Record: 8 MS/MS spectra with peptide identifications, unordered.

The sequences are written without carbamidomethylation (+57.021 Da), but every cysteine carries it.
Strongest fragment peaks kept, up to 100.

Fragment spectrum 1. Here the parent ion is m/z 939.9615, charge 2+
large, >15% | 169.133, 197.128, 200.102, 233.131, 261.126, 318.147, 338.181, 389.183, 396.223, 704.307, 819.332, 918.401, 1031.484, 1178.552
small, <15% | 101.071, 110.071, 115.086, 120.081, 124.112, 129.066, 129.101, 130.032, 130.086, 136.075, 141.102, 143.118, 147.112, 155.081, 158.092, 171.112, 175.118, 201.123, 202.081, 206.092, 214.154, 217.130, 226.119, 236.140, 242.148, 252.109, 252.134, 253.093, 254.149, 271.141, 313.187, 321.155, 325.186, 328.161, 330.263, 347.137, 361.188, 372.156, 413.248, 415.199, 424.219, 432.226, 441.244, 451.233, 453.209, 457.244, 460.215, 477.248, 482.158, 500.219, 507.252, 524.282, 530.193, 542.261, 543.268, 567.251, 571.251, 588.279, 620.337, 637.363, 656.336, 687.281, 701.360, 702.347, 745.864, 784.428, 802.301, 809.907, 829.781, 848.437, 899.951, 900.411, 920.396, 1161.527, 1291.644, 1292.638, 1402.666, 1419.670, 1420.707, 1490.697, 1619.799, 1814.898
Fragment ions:
175.118 y1 +R
338.181 y2 +Y
453.209 y3 +D
567.251 y4 +N
704.307 y5 +H
819.332 y6 +D
918.401 y7 +V
1031.484 y8 +I
1178.552 y9 +F
1291.644 y10 +I
745.864 y12^2 +AQ
809.907 y14^2 +GA
261.126 b2 +M(+15.99)L
318.147 b3 +G
389.183 b4 +A
460.215 b5 +A
588.279 b6 +Q
701.360 b7 +I
848.437 b8 +F
158.092 y1-NH3
321.155 y2-NH3
687.281 y5-NH3
802.301 y6-NH3
1161.527 y9-NH3
1402.666 y11-NH3
197.128 b2-CH4SO
254.149 b3-CH4SO
325.186 b4-CH4SO
396.223 b5-CH4SO
524.282 b6-CH4SO
571.251 b6-NH3
637.363 b7-CH4SO
784.428 b8-CH4SO
233.131 a2
361.188 a4
432.226 a5
129.066 internal GA
143.118 internal LG-CO
171.112 internal LG
200.102 internal AQ
214.154 internal QI-CO
242.148 internal QI
252.109 internal HN
253.093 internal DH
271.141 internal AAQ
313.187 internal AQI
328.161 internal GAAQ
482.158 internal DHND
101.071 imm(Q)
110.071 imm(H)
120.081 imm(F)
136.075 imm(Y)
1292.638 y10 isotope
Candidates, best first:
1. M(+15.99)LGAAQIFIVDHNDYR, probability 99%

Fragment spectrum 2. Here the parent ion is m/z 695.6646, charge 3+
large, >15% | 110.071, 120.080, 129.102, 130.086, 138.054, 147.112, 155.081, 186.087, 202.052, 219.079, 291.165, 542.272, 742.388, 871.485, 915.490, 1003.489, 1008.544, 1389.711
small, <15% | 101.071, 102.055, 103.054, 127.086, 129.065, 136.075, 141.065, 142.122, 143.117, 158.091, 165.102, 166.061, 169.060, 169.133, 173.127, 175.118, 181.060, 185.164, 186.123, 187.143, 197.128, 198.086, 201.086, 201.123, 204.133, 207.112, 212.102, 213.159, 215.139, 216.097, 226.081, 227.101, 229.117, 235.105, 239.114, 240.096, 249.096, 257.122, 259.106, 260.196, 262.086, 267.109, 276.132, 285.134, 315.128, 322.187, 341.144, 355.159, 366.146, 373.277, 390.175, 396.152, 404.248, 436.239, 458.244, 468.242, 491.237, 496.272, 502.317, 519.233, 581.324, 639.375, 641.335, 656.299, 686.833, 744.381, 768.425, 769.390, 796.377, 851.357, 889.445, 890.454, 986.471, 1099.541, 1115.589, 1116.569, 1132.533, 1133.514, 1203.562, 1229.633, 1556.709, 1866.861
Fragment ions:
147.112 y1 +K
260.196 y2 +I
373.277 y3 +L
187.143 y3^2
502.317 y4 +E
639.375 y5 +H
768.425 y6 +E
915.490 y7 +F
458.244 y7^2
1115.589 y9 +SL
1229.633 y10 +N
796.377 y13^2 +NM(+15.99)T
1866.861 y15 +FQ
219.079 b2 +AM(+15.99)
366.146 b3 +F
129.102 y1-H2O
130.086 y1-NH3
155.081 b2-CH4SO
390.175 internal FQN
101.071 imm(Q)
102.055 imm(E)
110.071 imm(H)
120.080 imm(F)
Candidates, best first:
1. AM(+15.99)FQNM(+15.99)TNSLFEHELIK, probability 99%

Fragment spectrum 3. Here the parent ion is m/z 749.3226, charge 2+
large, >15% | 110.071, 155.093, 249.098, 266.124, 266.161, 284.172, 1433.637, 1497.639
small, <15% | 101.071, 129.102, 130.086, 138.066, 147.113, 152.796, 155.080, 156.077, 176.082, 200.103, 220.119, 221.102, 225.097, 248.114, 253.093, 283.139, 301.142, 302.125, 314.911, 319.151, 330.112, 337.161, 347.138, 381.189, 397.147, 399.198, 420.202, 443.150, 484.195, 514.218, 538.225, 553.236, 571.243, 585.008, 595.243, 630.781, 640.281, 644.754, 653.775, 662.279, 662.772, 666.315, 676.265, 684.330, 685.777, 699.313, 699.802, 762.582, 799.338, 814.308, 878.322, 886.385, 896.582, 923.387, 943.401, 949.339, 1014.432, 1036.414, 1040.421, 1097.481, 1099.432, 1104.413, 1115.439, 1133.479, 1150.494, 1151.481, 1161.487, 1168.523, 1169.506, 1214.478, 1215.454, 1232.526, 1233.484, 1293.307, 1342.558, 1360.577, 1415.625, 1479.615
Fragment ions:
147.113 y1 +K
284.172 y2 +H
399.198 y3 +D
514.218 y4 +D
571.243 y5 +G
684.330 y6 +I
886.385 y8 +SD
943.401 y9 +G
1014.432 y10 +A
1161.487 y11 +M(+15.99)
1232.526 y12 +A
1360.577 y13 +Q
266.124 b2 +HQ
337.161 b3 +A
484.195 b4 +M(+15.99)
814.308 b8
1099.432 b11 +IGD
1214.478 b12 +D
676.265 b13^2 +H
129.102 y1-H2O
130.086 y1-NH3
266.161 y2-H2O
381.189 y3-H2O
553.236 y5-H2O
666.315 y6-H2O
1097.481 y11-CH4SO
1168.523 y12-CH4SO
1342.558 y13-H2O
248.114 b2-H2O
249.098 b2-NH3
319.151 b3-H2O
1497.639 precursor
200.103 internal QA
225.097 internal DH-CO
253.093 internal DH
347.138 internal QAM(+15.99)
101.071 imm(Q)
110.071 imm(H)
Candidates, best first:
1. HQAM(+15.99)AGSDIGDDHK, probability 99%

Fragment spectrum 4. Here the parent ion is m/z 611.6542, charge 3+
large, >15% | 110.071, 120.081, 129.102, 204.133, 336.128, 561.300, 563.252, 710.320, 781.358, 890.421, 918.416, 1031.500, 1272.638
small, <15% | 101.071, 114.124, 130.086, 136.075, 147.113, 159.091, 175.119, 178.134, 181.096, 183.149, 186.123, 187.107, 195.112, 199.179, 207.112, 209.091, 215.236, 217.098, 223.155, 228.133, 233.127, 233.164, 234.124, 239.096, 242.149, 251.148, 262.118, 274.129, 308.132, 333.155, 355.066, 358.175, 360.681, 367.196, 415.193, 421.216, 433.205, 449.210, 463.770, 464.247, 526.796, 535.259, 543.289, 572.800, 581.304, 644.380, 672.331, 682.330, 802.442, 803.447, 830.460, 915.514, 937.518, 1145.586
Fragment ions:
147.113 y1 +K
204.133 y2 +G
367.196 y3 +Y
464.247 y4 +P
561.300 y5 +P
802.442 y7 +LQ
915.514 y8 +L
526.796 y9^2 +H
336.128 b3 +(-17.03)-QSH
449.210 b4 +L
563.252 b5 +N
710.320 b6 +F
781.358 b7 +A
918.416 b8 +H
1031.500 b9 +L
572.800 b10^2 +L
1272.638 b11 +Q
129.102 y1-H2O
130.086 y1-NH3
186.123 y2-H2O
187.107 y2-NH3
672.331 y6-NH3
308.132 a3
421.216 a4
535.259 a5
682.330 a6
890.421 a8
195.112 internal PP
223.155 internal HL-CO
228.133 internal LN
234.124 internal NF-CO
242.149 internal LQ
251.148 internal HL
262.118 internal NF
333.155 internal NFA
358.175 internal PPY
415.193 internal PPYG
101.071 imm(Q)
110.071 imm(H)
120.081 imm(F)
136.075 imm(Y)
Candidates, best first:
1. (-17.03)-QSHLNFAHLLQPPYGK, probability 99%

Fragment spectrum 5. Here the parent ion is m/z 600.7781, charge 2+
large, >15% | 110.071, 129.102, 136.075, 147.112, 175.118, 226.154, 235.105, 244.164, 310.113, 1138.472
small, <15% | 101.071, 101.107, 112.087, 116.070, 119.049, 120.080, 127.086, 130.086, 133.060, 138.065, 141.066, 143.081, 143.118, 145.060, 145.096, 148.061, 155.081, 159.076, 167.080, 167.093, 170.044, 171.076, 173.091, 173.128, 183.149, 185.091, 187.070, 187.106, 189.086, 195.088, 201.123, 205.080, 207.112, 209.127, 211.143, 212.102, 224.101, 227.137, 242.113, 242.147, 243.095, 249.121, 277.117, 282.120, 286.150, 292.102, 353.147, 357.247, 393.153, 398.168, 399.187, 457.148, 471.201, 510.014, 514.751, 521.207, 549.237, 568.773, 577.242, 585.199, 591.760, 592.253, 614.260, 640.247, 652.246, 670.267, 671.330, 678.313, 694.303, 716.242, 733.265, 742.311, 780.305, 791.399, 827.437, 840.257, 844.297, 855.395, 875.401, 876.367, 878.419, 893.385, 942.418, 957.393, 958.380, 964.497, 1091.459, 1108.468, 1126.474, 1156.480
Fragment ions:
147.112 y1 +K
244.164 y2 +P
357.247 y3 +I
514.751 y8^2
310.113 b3 +DGH
457.148 b4 +M(+15.99)
585.199 b5 +Q
716.242 b6 +M
844.297 b7 +Q
957.393 b8 +I
129.102 y1-H2O
130.086 y1-NH3
226.154 y2-H2O
227.137 y2-NH3
827.437 y7-CH4SO
964.497 y8-CH4SO
292.102 b3-H2O
521.207 b5-CH4SO
652.246 b6-CH4SO
780.305 b7-CH4SO
893.385 b8-CH4SO
145.060 a2
282.120 a3
568.773 precursor-CH4SO^2
101.071 imm(Q)
101.107 imm(K)
110.071 imm(H)
Candidates, best first:
1. DGHM(+15.99)QMQIPK, probability 98%

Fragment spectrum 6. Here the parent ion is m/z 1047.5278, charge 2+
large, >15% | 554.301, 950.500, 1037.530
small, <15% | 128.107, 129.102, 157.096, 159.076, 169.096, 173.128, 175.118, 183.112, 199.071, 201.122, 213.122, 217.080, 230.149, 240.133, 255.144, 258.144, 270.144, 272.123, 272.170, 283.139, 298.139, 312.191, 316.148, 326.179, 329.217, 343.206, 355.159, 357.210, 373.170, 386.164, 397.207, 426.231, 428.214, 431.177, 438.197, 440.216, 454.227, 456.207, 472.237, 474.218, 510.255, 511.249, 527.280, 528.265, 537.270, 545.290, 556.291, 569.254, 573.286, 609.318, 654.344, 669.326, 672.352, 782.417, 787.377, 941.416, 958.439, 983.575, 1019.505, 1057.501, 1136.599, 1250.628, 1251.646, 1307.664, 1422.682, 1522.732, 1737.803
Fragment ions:
175.118 y1 +R
272.170 y2 +P
343.206 y3 +A
554.301 y5 +PN
669.326 y6 +D
782.417 y7 +I
950.500 y9 +PA
1037.530 y10 +S
1136.599 y11 +V
1307.664 y13 +GN
1422.682 y14 +D
201.122 b2 +VT
258.144 b3 +G
357.210 b4 +V
472.237 b5 +D
573.286 b6 +T
672.352 b7 +V
787.377 b8 +D
958.439 b10 +GN
1057.501 b11 +V
255.144 y2-NH3
326.179 y3-NH3
537.270 y5-NH3
183.112 b2-H2O
240.133 b3-H2O
454.227 b5-H2O
941.416 b10-NH3
1522.732 b16-H2O
173.128 a2
230.149 a3
329.217 a4
545.290 a6
129.102 internal GV-CO
157.096 internal GV
159.076 internal TG
169.096 internal PA
199.071 internal DT-H2O
217.080 internal DT
272.123 internal GVD
283.139 internal PNA
298.139 internal VDT-H2O
316.148 internal VDT
373.170 internal TGVD
386.164 internal VDGN
397.207 internal PAID
431.177 internal DTVD
Candidates, best first:
1. VTGVDTVDGNVSPAIDPNAPR, probability 99%

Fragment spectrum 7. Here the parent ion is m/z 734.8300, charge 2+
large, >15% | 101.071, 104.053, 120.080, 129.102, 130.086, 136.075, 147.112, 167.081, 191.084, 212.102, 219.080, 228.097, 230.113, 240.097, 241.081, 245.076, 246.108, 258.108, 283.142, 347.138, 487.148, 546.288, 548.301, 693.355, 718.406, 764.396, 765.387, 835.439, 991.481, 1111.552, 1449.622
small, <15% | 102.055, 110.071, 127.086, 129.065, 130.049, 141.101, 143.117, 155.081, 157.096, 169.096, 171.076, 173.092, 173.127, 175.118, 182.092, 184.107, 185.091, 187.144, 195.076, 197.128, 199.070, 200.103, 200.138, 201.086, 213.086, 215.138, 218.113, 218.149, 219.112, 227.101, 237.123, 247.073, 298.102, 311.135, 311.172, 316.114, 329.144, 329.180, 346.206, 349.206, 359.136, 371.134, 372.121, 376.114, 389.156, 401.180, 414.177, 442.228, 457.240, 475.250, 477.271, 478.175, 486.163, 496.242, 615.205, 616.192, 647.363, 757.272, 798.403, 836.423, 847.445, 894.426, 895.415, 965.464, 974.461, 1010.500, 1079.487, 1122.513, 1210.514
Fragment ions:
147.112 y1 +K
218.149 y2 +A
346.206 y3 +Q
475.250 y4 +E
546.288 y5 +A
693.355 y6 +F
764.396 y7 +A
835.439 y8 +A
1079.487 y10 +DE
258.108 b2 +QE
389.156 b3 +M
129.102 y1-H2O
130.086 y1-NH3
200.138 y2-H2O
329.180 y3-NH3
457.240 y4-H2O
240.097 b2-H2O
241.081 b2-NH3
371.134 b3-H2O
372.121 b3-NH3
486.163 b4-H2O
487.148 b4-NH3
615.205 b5-H2O
616.192 b5-NH3
757.272 b7-H2O
101.071 a1
230.113 a2
298.102 internal DEA-H2O
311.135 internal AEQ-H2O
316.114 internal DEA
329.144 internal AEQ
376.114 internal EMD
102.055 imm(E)
104.053 imm(M)
120.080 imm(F)
Candidates, best first:
1. QEMDEAAFAEQAK selected as M+1, probability 90%
Probable second peptide in the scan: M(+15.99)AQMPEGYELQR (2+), giving y1 175.118, b2 219.080, b3 347.138, b4 478.175, y6 765.387, y7 894.426, y8 991.481

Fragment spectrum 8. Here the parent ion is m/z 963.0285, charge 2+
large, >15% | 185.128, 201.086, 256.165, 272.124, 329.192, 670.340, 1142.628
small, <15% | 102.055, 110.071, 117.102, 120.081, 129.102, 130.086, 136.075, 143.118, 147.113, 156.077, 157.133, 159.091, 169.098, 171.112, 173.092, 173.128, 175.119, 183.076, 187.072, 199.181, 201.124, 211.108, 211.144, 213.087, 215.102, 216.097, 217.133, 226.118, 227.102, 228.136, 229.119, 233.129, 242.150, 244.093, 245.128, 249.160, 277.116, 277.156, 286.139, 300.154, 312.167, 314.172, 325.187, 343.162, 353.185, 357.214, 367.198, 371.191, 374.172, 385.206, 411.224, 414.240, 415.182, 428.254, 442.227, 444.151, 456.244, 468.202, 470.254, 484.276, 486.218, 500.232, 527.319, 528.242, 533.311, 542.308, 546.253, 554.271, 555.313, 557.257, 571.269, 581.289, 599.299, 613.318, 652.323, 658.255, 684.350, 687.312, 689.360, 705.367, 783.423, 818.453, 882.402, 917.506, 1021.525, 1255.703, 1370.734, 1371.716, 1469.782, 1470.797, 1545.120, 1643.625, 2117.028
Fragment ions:
175.119 y1 +R
329.192 y3 +PG
428.254 y4 +V
542.308 y5 +N
705.367 y6 +Y
818.453 y7 +L
917.506 y8 +V
1142.628 y10 +PQ
1255.703 y11 +I
1370.734 y12 +D
185.128 b2 +AI
256.165 b3 +A
385.206 b4 +E
456.244 b5 +A
555.313 b6 +V
670.340 b7 +D
783.423 b8 +I
312.167 y3-NH3
367.198 b4-H2O
652.323 b7-H2O
157.133 a2
357.214 a4
527.319 a6
143.118 internal AV-CO
171.112 internal AV
173.092 internal AE-CO
183.076 internal AE-H2O
201.086 internal AE
201.124 internal DI-CO
211.144 internal IP
215.102 internal VD
226.118 internal PQ
228.136 internal QV
229.119 internal DI
249.160 internal LY-CO
272.124 internal AEA
277.156 internal LY
286.139 internal AVD
300.154 internal EAV
314.172 internal IAE
325.187 internal PQV
371.191 internal AEAV
415.182 internal EAVD
102.055 imm(E)
136.075 imm(Y)
Candidates, best first:
1. AIAEAVDIPQVLYNVPGR, probability 99%

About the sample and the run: The proteins had been digested by trypsin. The data come from Q Exactive. Multiply charged fragments may be listed at their singly charged m/z, since the data were charge-deconvoluted.